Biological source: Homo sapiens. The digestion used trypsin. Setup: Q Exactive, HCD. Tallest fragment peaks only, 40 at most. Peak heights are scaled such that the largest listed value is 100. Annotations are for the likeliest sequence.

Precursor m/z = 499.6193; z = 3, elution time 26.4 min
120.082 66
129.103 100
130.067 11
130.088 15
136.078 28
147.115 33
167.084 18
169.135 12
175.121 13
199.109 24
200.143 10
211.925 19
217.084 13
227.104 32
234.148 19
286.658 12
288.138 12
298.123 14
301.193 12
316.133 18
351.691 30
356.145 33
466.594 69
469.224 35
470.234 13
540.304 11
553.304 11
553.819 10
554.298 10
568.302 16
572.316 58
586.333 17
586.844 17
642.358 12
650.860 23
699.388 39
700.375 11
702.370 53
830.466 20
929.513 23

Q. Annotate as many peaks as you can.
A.
129.103 → y1-H2O
466.594 → y12^3+
702.370 → y6
699.388 → y12^2+
356.145 → int. PEE
147.115 → y1
351.691 → y6^2+
650.860 → y11^2+
830.466 → y7
234.148 → y2
586.333 → y10^2+
568.302 → b5
130.088 → y1-NH3
169.135 → a2
642.358 → y11-NH3^2+
540.304 → a5

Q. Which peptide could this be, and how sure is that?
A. VPEELVKPEELSK
Assignment confidence: confident
Other candidates: n/a